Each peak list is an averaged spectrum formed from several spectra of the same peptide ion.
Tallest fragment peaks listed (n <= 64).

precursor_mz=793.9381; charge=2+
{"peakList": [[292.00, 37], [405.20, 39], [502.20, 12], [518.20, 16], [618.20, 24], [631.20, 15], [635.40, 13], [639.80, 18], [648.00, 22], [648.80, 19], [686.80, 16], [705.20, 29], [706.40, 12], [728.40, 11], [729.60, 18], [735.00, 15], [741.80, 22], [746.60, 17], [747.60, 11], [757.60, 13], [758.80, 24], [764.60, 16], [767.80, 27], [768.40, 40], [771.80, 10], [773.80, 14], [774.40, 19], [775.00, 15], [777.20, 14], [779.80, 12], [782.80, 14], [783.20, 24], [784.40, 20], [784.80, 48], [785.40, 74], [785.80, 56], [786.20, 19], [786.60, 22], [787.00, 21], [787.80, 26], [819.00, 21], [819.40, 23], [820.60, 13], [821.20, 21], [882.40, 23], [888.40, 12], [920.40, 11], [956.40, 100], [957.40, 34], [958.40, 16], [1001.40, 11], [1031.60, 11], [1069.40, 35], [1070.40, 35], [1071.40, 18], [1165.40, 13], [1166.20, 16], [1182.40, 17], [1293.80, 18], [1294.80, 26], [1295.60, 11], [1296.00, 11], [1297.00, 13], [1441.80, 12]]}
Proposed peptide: YQLLIHNSPVQFK (99%)
Modified residues: none
Calculated mass: 1585.8617 Da
Explained intensity: 40%
Ions assigned:
ion	m/z
b2+	292.00
b3+	405.20
b4+	518.20
y5+	618.20
b5+	631.20
y6+	705.20
b6+	768.40
precursor-H2O++	784.80
precursor-NH3++	785.80
y7+	819.40
y7+ 13C	820.60
b7+	882.40
y8+	956.40
y8+ 13C	957.40
y9+	1069.40
b10+	1165.40
y10+	1182.40

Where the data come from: Material from Danio rerio was analysed. Fragmented by CID. Fragment masses are of low resolution, good to about 0.5 m/z.